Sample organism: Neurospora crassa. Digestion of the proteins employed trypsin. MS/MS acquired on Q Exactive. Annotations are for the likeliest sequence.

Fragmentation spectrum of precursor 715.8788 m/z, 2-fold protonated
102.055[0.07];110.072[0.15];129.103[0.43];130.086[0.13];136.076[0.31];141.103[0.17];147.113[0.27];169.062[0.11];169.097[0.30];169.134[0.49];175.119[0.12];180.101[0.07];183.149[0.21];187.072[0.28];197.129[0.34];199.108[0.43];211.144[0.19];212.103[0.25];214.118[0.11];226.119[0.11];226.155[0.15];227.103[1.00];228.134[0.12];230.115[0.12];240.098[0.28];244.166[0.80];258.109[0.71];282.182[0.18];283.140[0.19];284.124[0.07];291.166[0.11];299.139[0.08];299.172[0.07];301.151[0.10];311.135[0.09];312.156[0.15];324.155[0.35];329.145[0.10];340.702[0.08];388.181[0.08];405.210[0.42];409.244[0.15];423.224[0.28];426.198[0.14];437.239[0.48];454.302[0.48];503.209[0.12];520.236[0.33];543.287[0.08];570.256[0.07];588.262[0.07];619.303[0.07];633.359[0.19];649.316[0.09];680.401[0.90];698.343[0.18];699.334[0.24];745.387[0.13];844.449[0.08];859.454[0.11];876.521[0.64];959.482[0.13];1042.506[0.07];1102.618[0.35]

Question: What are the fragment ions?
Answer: 147.11 = y1 +K | 244.17 = y2 +P | 454.30 = y4 +PI | 680.40 = y6 +PE | 876.52 = y8 +PV | 1102.62 = y10 +PE | 187.07 = b2 +EG | 258.11 = b3 +A | 329.15 = b4 +A | 426.20 = b5 +P | 129.10 = y1-H2O | 130.09 = y1-NH3 | 226.16 = y2-H2O | 169.06 = b2-H2O | 240.10 = b3-H2O | 311.14 = b4-H2O | 102.06 = a1 | 230.12 = a3 | 301.15 = a4 | 324.16 = internal PEP | 423.22 = internal PEPV | 437.24 = internal PEPI | 633.36 = internal PVPEPI | 649.32 = internal PEPVPE

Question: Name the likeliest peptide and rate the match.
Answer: EGAAPEPVPEPIPK, probability 99%